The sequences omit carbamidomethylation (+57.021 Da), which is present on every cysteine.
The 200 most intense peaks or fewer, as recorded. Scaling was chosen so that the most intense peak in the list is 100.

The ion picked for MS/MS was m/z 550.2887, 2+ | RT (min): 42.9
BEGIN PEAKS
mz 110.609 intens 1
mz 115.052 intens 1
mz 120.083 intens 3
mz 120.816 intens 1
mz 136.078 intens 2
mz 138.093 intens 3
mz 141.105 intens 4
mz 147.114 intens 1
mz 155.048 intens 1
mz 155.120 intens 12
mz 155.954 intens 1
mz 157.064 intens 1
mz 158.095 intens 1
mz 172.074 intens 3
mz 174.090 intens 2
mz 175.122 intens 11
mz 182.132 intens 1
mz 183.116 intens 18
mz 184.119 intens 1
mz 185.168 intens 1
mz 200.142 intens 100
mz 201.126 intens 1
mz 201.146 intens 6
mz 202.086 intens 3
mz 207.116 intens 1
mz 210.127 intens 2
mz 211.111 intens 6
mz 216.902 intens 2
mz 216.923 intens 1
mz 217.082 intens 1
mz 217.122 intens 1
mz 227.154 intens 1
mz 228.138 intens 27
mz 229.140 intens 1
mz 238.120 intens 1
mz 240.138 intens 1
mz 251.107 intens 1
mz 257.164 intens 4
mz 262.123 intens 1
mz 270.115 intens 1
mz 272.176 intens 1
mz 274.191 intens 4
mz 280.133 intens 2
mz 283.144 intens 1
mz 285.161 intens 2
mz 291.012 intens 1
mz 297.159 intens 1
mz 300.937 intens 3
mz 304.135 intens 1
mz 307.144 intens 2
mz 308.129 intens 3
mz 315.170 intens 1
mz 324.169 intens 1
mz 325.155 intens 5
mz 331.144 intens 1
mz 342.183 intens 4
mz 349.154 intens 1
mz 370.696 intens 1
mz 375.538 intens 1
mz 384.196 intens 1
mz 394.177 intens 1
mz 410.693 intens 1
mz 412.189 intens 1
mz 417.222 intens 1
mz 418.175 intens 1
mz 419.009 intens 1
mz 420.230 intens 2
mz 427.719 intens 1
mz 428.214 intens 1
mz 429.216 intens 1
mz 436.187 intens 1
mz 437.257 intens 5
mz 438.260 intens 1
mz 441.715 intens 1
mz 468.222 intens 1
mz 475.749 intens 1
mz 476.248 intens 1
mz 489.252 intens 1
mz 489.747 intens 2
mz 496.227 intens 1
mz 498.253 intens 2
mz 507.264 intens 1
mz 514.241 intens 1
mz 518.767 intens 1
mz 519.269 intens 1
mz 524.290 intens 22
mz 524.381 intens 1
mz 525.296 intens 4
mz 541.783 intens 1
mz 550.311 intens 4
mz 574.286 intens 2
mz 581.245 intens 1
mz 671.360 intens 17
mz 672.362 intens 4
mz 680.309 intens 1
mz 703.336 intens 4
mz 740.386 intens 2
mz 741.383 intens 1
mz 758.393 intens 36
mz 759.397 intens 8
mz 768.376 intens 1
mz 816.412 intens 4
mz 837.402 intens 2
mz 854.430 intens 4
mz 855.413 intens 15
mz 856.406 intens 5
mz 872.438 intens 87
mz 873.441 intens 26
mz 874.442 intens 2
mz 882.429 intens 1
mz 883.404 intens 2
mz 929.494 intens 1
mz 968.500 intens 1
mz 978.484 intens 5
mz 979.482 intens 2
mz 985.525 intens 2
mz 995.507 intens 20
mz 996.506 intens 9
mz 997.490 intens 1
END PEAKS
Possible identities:
1. NLNSFSYVR [0.99]
Mods: none | Backbone bonds with an ion: 8 of 8 | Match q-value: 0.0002 | Taxon: Brochothrix thermosphacta | Order not shown by the fragments: none
Assigned peaks: 175.12 y1+, 274.19 y2+, 437.26 y3+, 524.29 y4+, 671.36 y5+, 758.39 y6+, 872.44 y7+, 985.53 y8+, 228.14 b2+, 342.18 b3+, 429.22 b4+, 158.10 y1-NH3+, 257.16 y2-NH3+, 420.23 y3-NH3+, 507.26 y4-NH3+, 740.39 y6-H2O+, 370.70 y6-H2O++, 854.43 y7-H2O+, 855.41 y7-NH3+, 427.72 y7-H2O++, 428.21 y7-NH3++, 968.50 y8-NH3+, 210.13 b2-H2O+, 211.11 b2-NH3+, 324.17 b3-H2O+, 325.16 b3-NH3+, 412.19 b4-NH3+, 200.14 a2+, 174.09 internal NS-CO, 202.09 internal NS, 251.11 internal SY, 297.16 internal LNS-H2O, 315.17 internal LNS, 331.14 internal NSF-H2O, 349.15 internal NSF, 436.19 internal NSFS, 120.08 imm. F, 136.08 imm. Y, 201.15 a2+ isotope, 229.14 b2+ isotope, 438.26 y3+ isotope, 525.30 y4+ isotope, 672.36 y5+ isotope, 741.38 y6-H2O+ isotope, 759.40 y6+ isotope, 873.44 y7+ isotope, 874.44 y7+ 2nd isotope

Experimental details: Recorded for this sample: material: bacterial cells; medium: meat simulation medium; time: exponential growth phase. Proteins were digested with trypsin. The instrument in this experiment was Q Exactive HF-X; ions were fragmented by HCD.